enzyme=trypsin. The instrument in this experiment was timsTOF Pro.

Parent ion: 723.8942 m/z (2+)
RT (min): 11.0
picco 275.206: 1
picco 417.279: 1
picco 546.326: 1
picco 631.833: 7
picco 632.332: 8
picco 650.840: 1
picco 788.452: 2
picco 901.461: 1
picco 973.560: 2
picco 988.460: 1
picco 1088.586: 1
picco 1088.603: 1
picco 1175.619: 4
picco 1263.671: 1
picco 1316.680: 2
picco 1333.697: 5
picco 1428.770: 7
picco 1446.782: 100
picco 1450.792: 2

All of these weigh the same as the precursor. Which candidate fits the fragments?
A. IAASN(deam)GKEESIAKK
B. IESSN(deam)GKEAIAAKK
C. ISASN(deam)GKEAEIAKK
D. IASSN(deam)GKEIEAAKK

D, that is, IASSN(deam)GKEIEAAKK.

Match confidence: firm
Interpreted peaks:
- prec, 1446.782
- y12 2+ 13C, 632.332
- y12 2+, 631.833
- y13, 1333.697
- y11, 1175.619
- y9, 973.560
- y7, 788.452
- y13-NH3, 1316.680
- y4, 417.279
- y10, 1088.603
- y2, 275.206
- b13 2+, 650.840
- y5, 546.326
- b9, 901.461